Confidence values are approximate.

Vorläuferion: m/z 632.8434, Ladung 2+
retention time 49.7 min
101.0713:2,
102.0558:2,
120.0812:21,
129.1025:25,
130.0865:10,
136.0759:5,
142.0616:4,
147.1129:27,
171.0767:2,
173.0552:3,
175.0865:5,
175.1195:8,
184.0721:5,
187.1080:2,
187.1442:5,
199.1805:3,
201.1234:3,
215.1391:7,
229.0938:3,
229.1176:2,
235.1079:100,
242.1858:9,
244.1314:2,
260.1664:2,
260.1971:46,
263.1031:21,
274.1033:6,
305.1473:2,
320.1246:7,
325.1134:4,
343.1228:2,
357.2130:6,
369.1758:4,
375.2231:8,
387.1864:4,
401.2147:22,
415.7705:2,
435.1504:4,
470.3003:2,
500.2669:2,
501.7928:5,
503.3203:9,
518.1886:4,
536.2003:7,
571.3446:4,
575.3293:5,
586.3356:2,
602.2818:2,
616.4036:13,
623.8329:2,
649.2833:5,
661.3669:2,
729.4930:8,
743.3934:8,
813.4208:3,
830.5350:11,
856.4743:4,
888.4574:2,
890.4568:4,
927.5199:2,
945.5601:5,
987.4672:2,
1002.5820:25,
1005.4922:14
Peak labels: 147.1129 [y1 +K] | 260.1971 [y2 +I] | 375.2231 [y3 +D] | 503.3203 [y4 +K] | 616.4036 [y5 +I] | 729.4930 [y6 +I] | 830.5350 [y7 +T] | 415.7705 [y7^2+] | 945.5601 [y8 +D] | 1002.5820 [y9 +G] | 501.7928 [y9^2+] | 575.3293 [y10^2+ +F] | 263.1031 [b2 +DF] | 320.1246 [b3 +G] | 435.1504 [b4 +D] | 536.2003 [b5 +T] | 649.2833 [b6 +I] | 890.4568 [b8 +IK] | 1005.4922 [b9 +D] | 129.1025 [y1-H2O] | 130.0865 [y1-NH3] | 242.1858 [y2-H2O] | 357.2130 [y3-H2O] | 518.1886 [b5-H2O] | 235.1079 [a2] | 623.8329 [p-H2O^2+] | 173.0552 [internal-GD] | 187.1442 [internal-TI-CO] | 201.1234 [internal-DI-CO] | 215.1391 [internal-TI] | 229.1176 [internal-DI] | 244.1314 [internal-KD] | 274.1033 [internal-GDT] | 387.1864 [internal-GDTI] | 470.3003 [internal-IIKD] | 120.0812 [imm F]
First choice: DFGDTIIKDIK (confidence 99%)
PTMs: none; Formula: C57H93N13O19; Precursor error: +0.9 ppm; Share of listed intensity explained: 80%; Bonds covered: 10 of 10; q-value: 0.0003; Neutral mass: 1263.672 Da; Stretches of unproven order: none

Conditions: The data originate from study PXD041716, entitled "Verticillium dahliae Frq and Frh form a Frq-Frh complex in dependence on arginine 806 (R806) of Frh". The biological material was derived from Verticillium dahliae JR2. Sample conditions: strain: JR2; material: mycelium; medium: simulated xylem medium (liquid); time: 2 days. Protein cleavage by trypsin. The fragmentation method was HCD, and the measurements were made on Q Exactive HF.